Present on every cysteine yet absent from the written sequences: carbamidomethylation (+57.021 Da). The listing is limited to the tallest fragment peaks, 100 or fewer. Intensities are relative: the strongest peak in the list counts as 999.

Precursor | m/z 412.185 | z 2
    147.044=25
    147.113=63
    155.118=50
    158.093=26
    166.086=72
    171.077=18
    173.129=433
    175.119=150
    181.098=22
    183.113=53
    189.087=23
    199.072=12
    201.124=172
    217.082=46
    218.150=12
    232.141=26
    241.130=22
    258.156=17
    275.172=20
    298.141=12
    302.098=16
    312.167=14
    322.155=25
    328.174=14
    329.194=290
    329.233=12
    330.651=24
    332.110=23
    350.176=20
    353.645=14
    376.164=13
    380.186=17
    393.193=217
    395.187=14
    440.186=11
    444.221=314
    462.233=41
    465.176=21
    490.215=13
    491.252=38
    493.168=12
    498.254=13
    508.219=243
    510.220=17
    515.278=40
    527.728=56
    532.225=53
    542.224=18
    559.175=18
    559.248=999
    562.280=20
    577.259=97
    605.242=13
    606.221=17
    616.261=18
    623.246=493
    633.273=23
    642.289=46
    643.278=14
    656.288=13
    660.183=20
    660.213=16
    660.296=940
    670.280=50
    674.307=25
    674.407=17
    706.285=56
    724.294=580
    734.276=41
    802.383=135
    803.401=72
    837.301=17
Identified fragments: y1 +R = 175.119, y2 +M(ox) = 322.155, y3 +A = 393.193, y4 +D = 508.219, y5 +D = 623.246, y6 +T = 724.294, b2 +VT = 201.124, y1-NH3 = 158.093, y2-CH4SO = 258.156, y3-CH4SO = 329.194, y3-NH3 = 376.164, y4-CH4SO = 444.221, y5-CH4SO = 559.248, y5-H2O = 605.242, y5-NH3 = 606.221, y6-CH4SO = 660.296, y6-H2O = 706.285, y6-H2O++ = 353.645, b2-H2O = 183.113, b3-H2O = 298.141, a2 = 173.129, prec-CH4SO++ = 380.186, DDA internal = 302.098, TDD internal = 332.110
Best match: VTDDAM(ox)R [0.99]
Modifications: oxidation on M6; Chemical formula: C31H54N10O14S; Protein: Urocanate hydratase (hutU, Q6MJM2); Organism: Bdellovibrio bacteriovorus; Observed mass: 822.355 Da; Residues the ladder does not order: none

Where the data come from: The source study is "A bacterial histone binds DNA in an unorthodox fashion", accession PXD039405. Recorded for this sample: organism: Bdellovibrio bacteriovorus; material: cells; extract: whole cell extract; method: Q Exactive, HCD, 120 min gradient. Proteins were cut into peptides with trypsin. The fragmentation method was HCD.